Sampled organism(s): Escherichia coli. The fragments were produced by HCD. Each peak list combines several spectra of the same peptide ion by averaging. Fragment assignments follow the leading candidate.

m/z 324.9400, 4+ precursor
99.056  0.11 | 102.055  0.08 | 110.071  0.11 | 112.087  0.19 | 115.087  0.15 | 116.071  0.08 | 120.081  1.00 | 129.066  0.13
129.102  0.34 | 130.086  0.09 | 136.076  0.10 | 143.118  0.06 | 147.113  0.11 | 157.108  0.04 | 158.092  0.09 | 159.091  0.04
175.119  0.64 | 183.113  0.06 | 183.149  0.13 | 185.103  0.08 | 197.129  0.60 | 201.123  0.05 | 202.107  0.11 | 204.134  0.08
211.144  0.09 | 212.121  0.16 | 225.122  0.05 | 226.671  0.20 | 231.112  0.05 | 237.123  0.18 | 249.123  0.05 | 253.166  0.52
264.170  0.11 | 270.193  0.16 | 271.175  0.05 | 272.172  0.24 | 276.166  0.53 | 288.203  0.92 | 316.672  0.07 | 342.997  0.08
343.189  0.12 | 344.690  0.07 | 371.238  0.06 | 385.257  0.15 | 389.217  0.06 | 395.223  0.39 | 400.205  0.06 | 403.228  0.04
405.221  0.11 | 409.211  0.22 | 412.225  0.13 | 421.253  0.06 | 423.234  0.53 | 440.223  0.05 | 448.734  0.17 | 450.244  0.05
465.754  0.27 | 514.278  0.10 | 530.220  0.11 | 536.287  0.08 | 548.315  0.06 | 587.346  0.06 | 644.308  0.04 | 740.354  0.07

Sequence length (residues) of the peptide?
Number of residues: 10.

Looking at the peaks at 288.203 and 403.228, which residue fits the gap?
gap=115.025; residue=aspartate (D); residue mass=115.027

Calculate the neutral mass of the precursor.
Neutral mass = 4 × (m/z − 1.00728) = 1295.731 Da.

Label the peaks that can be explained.
175.119 [y1 +R] | 288.203 [y2 +L] | 403.228 [y3 +D] | 344.690 [y5^2 +RE] | 409.211 [y6^2 +E] | 465.754 [y7^2 +L] | 514.278 [y8^2 +P] | 343.189 [y8^3] | 395.223 [y9^3 +R] | 270.193 [b2 +LR] | 157.108 [y1-18] | 158.092 [y1-17] | 271.175 [y2-17] | 400.205 [y6-18^2] | 253.166 [b2-17] | 530.220 [internal ERED] | 740.354 [internal PLERED] | 102.055 [imm E] | 112.087 [imm R-17]

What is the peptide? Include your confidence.
1. LRPLEREDLR: 99%

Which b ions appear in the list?
b2.